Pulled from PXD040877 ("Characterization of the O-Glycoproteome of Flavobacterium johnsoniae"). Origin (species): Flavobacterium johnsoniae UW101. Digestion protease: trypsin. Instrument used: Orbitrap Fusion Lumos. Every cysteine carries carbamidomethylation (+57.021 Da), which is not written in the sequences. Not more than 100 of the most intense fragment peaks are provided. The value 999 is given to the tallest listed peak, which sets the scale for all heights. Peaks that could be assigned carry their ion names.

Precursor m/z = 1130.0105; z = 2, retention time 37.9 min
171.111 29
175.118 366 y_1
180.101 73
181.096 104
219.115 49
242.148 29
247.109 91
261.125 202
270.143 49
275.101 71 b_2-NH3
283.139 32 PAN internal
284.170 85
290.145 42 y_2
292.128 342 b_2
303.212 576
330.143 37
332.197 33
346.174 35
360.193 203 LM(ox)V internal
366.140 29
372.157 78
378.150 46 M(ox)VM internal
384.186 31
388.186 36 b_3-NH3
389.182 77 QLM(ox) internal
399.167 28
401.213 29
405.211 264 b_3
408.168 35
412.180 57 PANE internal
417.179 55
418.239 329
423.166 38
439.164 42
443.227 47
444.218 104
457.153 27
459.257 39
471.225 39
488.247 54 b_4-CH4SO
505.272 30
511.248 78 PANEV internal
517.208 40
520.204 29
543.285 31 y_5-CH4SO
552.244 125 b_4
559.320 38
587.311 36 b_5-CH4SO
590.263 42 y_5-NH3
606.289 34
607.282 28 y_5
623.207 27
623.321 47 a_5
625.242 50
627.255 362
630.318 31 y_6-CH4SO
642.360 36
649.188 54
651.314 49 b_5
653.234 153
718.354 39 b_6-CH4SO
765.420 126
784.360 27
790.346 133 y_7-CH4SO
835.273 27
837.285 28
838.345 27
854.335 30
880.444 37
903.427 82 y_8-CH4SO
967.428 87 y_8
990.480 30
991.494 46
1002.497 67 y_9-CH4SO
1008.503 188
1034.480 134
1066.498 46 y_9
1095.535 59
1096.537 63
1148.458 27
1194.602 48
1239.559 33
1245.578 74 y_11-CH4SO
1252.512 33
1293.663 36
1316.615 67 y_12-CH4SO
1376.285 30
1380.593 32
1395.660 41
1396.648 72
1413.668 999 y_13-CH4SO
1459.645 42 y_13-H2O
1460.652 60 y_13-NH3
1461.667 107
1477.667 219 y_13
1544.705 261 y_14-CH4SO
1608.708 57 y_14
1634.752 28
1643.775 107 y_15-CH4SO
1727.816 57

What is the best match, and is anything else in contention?
YQLM(ox)VMPANEVICSGM(ox)IDR (very strong, 99%)

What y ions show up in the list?
y1, y2, y5, y8, y9, y13 and y14.

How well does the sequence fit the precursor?
The calculated value is m/z 1130.0175, and the resulting error is -6.2 ppm.

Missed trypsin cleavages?
Count: 0.